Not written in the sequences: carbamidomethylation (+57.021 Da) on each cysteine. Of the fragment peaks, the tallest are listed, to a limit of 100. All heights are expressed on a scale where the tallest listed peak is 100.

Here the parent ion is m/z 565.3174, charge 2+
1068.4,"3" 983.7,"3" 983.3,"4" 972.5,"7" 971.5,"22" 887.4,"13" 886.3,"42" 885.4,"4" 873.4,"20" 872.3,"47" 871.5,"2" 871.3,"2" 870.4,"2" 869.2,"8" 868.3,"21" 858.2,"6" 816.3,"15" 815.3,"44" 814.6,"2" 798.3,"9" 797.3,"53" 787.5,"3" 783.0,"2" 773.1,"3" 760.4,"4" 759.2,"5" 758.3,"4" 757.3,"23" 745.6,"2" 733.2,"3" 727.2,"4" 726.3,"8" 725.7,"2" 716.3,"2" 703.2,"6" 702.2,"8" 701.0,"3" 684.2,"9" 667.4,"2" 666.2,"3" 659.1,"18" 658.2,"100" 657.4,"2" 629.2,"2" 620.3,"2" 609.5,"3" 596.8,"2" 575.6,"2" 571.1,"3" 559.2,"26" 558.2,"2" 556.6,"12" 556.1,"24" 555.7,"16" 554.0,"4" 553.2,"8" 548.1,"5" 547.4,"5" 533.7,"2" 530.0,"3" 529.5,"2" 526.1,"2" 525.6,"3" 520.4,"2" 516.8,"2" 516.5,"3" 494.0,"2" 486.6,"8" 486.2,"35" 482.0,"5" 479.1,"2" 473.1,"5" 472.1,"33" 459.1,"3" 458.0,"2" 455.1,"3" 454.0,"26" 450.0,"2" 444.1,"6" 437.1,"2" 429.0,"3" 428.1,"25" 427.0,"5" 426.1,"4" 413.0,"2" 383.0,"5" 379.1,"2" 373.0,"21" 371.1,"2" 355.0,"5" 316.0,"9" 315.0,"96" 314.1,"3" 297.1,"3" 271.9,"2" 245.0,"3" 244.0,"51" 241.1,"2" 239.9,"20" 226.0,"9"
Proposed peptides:
1) ASVDVVMIAPK, probability 0.99
Theoretical neutral mass: 1128.6213 Da
Precursor error: -0.9 ppm
Share of listed intensity explained: 80%
Bonds covered: 8 of 10
Neutral mass: 1128.620 Da
Residues the ladder does not order: A1-S2, P10-K11
Annotated peaks: 226.0 [y2-H2O]; 239.9 [b3-H2O]; 244.0 [y2]; 297.1 [y3-H2O]; 315.0 [y3]; 355.0 [b4-H2O]; 373.0 [b4]; 428.1 [y4]; 429.0 [y4 isotope]; 444.1 [a5]; 454.0 [b5-H2O]; 455.1 [b5-H2O isotope]; 472.1 [b5]; 473.1 [b5 isotope]; 486.2 [y9++]; 553.2 [b6-H2O]; 554.0 [b6-H2O isotope]; 556.1 [parent-H2O++]; 559.2 [y5]; 571.1 [b6]; 658.2 [y6]; 659.1 [y6 isotope]; 684.2 [b7-H2O]; 702.2 [b7]; 757.3 [y7]; 758.3 [y7 isotope]; 797.3 [b8-H2O]; 798.3 [b8-H2O isotope]; 815.3 [b8]; 816.3 [b8 isotope]; 868.3 [b9-H2O]; 869.2 [b9-H2O isotope]; 872.3 [y8]; 873.4 [y8 isotope]; 886.3 [b9]; 887.4 [b9 isotope]; 971.5 [y9]; 972.5 [y9 isotope]

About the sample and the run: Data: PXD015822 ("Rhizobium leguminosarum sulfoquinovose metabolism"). Derived from Rhizobium cf. leguminosarum. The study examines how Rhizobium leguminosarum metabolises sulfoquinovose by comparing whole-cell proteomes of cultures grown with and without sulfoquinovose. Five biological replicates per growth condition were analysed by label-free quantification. Proteolysis was carried out with trypsin. Note that the data were acquired on LTQ Orbitrap Elite with CID fragmentation. Fragment m/z values are accurate only to about 0.5.